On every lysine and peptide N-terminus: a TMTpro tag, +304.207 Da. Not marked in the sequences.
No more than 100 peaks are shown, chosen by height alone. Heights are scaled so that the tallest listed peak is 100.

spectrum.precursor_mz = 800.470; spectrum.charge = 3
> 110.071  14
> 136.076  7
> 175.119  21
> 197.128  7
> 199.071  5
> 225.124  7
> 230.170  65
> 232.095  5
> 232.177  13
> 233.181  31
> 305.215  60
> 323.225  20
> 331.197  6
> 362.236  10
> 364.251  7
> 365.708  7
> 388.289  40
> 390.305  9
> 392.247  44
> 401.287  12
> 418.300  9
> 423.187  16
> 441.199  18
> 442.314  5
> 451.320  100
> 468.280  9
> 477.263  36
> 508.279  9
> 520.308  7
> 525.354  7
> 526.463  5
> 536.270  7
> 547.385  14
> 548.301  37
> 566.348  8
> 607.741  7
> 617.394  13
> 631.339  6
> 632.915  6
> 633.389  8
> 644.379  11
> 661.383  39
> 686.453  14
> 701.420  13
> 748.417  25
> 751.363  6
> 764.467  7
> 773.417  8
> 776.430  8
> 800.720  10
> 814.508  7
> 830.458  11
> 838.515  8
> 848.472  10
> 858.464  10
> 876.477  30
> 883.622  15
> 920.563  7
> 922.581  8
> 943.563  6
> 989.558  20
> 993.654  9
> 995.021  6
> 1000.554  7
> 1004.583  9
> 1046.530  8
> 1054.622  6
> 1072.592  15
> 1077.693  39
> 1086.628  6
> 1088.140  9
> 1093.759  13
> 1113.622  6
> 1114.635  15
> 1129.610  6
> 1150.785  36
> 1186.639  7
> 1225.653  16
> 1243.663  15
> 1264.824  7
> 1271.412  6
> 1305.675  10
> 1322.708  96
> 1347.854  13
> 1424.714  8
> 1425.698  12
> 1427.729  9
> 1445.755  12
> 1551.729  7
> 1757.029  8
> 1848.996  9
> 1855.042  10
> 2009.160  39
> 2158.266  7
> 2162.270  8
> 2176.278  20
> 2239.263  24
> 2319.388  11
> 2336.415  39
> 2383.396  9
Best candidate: SPGVKPPQQVENELLR, probability 0.99
Modified residues: only the fixed ones
Explained intensity: 21%
Bond coverage: 8 of 15
From protein: Kinesin-like protein KIF12 (Kif12, Q9D2Z8)
Measured neutral mass: 2398.388 Da
Peak annotations: 1322.71 -> y11, 305.22 -> tag ion, 392.25 -> b1, 1077.69 -> b5, 175.12 -> y1, 1225.65 -> y10, 401.29 -> y3, 644.38 -> y5, 1305.68 -> y11-NH3, 1004.58 -> y15++, 773.42 -> y6, 364.25 -> a1, 764.47 -> b9++

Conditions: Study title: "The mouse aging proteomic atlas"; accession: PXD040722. The sample derives from Mus musculus. Conditions of this sample: strain: C57BL/6J; genotype: wild type; mixed in run: ages 6, 15, 24 and 30 months. Proteins were digested with trypsin. Instrument used: Orbitrap Fusion Lumos.